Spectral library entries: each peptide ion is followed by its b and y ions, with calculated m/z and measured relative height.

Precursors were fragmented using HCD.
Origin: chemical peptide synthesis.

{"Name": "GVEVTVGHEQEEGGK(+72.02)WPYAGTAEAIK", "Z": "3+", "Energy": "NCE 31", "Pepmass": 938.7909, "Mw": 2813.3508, "peak_list": {"147.113": [95, "y1"], "157.097": [200, "b2"], "260.197": [32, "y2"], "286.140": [117, "b3"], "331.234": [63, "y3"], "385.208": [32, "b4"], "460.277": [46, "y4"], "462.245": [16, "y9^2+"], "486.256": [32, "b5"], "510.772": [306, "y10^2+"], "518.757": [1, "b10^2+"], "531.314": [50, "y5"], "583.278": [6, "b11^2+"], "585.324": [12, "b6"], "603.811": [90, "y11^2+"], "632.361": [52, "y6"], "642.346": [3, "b7"], "647.799": [3, "b12^2+"], "676.310": [12, "b13^2+"], "689.383": [165, "y7"], "703.869": [5, "y12^2+"], "704.821": [4, "b14^2+"], "732.380": [4, "y13^2+"], "760.420": [254, "y8"], "779.405": [46, "b8"], "804.879": [32, "b15^2+"], "897.918": [71, "b16^2+"], "908.447": [37, "b9"], "923.483": [148, "y9"], "946.445": [14, "b17^2+"], "1018.484": [3, "y18^2+"], "1020.536": [999, "y10"], "1027.976": [2, "b18^2+"], "1036.506": [27, "b10"], "1063.495": [2, "b19^2+"], "1087.013": [1, "y19^2+"], "1115.524": [3, "y20^2+"], "1142.529": [2, "b21^2+"], "1165.058": [1, "y21^2+"], "1165.548": [64, "b11"], "1206.615": [157, "y11"], "1215.582": [19, "y22^2+"], "1242.569": [3, "b23^2+"], "1265.116": [3, "y23^2+"], "1294.591": [56, "b12"], "1329.638": [5, "y24^2+"], "1334.630": [3, "b25^2+"], "1351.612": [32, "b13"], "1406.731": [6, "y12"], "1408.634": [78, "b14"], "1463.753": [1, "y13"], "1520.774": [4, "y14"], "1608.750": [126, "b15"], "1649.817": [2, "y15"], "1778.859": [1, "y16"], "1794.829": [24, "b16"], "1906.918": [1, "y17"]}}

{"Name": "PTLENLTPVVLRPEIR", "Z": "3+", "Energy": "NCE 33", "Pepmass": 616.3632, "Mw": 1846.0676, "peak_list": {"175.119": [749, "y1"], "199.108": [389, "b2"], "288.203": [571, "y2"], "312.192": [91, "b3"], "514.298": [162, "y4"], "539.840": [321, "y9^2+"], "590.364": [374, "y10^2+"], "646.906": [253, "y11^2+"], "703.928": [717, "y12^2+"], "768.449": [693, "y13^2+"], "824.991": [999, "y14^2+"], "875.515": [611, "y15^2+"], "965.530": [196, "b9"]}}

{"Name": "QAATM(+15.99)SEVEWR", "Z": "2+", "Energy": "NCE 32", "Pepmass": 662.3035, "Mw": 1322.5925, "peak_list": {"175.119": [999, "y1"], "200.103": [404, "b2"], "361.198": [861, "y2"], "372.188": [46, "b4"], "403.196": [59, "y6^2+"], "476.713": [172, "y7^2+"], "490.241": [237, "y3"], "527.237": [138, "y8^2+"], "589.309": [323, "y4"], "718.352": [191, "y5"], "805.384": [958, "y6"], "834.366": [18, "b8"], "952.419": [301, "y7"], "1053.467": [224, "y8"], "1124.504": [174, "y9"], "1195.541": [72, "y10"]}}

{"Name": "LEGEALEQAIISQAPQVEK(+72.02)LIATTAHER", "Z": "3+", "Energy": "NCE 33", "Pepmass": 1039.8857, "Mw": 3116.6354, "peak_list": {"175.119": [146, "y1"], "243.134": [273, "b2"], "300.155": [148, "b3"], "304.162": [85, "y2"], "357.680": [16, "y6^2+"], "429.198": [88, "b4"], "441.220": [140, "y3"], "449.741": [28, "y8^2+"], "500.235": [201, "b5"], "506.283": [24, "y9^2+"], "512.258": [154, "y4"], "606.341": [17, "y10^2+"], "613.305": [317, "y5"], "613.319": [317, "b6"], "714.353": [441, "y6"], "720.396": [35, "y12^2+"], "742.362": [86, "b7"], "784.426": [19, "y13^2+"], "785.390": [999, "y7"], "832.952": [597, "y14^2+"], "868.471": [145, "y15^2+"], "870.420": [89, "b8"], "898.474": [835, "y8"], "932.500": [26, "y16^2+"], "941.457": [233, "b9"], "976.016": [133, "y17^2+"], "1011.558": [644, "y9"], "1032.558": [84, "y18^2+"], "1054.542": [215, "b10"], "1089.100": [66, "y19^2+"], "1124.618": [36, "y20^2+"], "1167.626": [102, "b11"], "1188.648": [39, "y21^2+"], "1211.674": [349, "y10"], "1253.169": [41, "y22^2+"], "1253.176": [41, "b23^2+"], "1254.658": [25, "b12"], "1309.711": [25, "y23^2+"], "1340.717": [529, "y11"], "1382.716": [23, "b13"], "1438.262": [21, "y26^2+"], "1439.785": [253, "y12"], "1453.753": [76, "b14"], "1550.806": [24, "b15"], "1567.844": [52, "y13"], "1664.897": [853, "y14"], "1735.934": [147, "y15"], "1863.992": [31, "y16"], "1951.024": [116, "y17"]}}

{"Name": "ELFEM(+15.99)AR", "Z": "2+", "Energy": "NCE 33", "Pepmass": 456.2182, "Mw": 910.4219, "peak_list": {"175.119": [304, "y1"], "243.134": [154, "b2"], "246.156": [288, "y2"], "335.155": [170, "y5^2+"], "390.202": [11, "b3"], "393.191": [566, "y3"], "522.234": [999, "y4"], "669.302": [821, "y5"], "782.387": [28, "y6"]}}